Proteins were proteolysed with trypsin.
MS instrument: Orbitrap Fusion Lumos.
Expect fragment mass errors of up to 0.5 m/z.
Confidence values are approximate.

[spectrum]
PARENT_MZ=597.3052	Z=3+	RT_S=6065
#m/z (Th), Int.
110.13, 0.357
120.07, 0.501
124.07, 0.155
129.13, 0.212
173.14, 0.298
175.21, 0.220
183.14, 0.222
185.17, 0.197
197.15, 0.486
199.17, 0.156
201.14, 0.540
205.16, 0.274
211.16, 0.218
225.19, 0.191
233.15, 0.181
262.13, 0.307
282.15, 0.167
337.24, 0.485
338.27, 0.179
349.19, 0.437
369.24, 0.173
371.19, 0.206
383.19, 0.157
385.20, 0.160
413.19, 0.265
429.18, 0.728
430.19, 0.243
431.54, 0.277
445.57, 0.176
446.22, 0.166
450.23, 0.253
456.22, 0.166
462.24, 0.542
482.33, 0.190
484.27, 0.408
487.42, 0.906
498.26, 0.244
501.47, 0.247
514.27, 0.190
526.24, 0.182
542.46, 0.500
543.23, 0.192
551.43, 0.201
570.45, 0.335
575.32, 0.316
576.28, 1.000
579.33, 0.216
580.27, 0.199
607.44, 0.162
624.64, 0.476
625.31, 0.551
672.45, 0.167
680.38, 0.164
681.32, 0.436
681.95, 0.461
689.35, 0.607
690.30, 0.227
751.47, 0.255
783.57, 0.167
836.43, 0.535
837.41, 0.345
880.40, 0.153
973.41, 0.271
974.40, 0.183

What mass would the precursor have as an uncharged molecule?
In daltons, 1788.894, from (m/z − 1.00728) × 3.

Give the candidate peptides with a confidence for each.
(-17.03)-QIGM(+15.99)IFQHFNLLSSR - 99%

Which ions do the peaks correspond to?
- immonium H, 110.13
- immonium F, 120.07
- y1+ or y3++, 175.21
- a2+, 197.15
- b2+, 225.19
- y2+, 262.13
- b3+, 282.15
- y3+, 349.19
- b4+, 429.18
- b4+ iso1, 430.19
- y4+, 462.24
- y8++, 487.42
- a5+, 514.27
- y9++ or b9++, 551.43
- y5+, 575.32
- y10++, 625.31
- y11++, 681.32
- y6+ or b6+, 689.35
- y13++, 783.57
- y7+, 836.43
- y7+ iso1, 837.41
- y8+, 973.41
- y8+ iso1, 974.40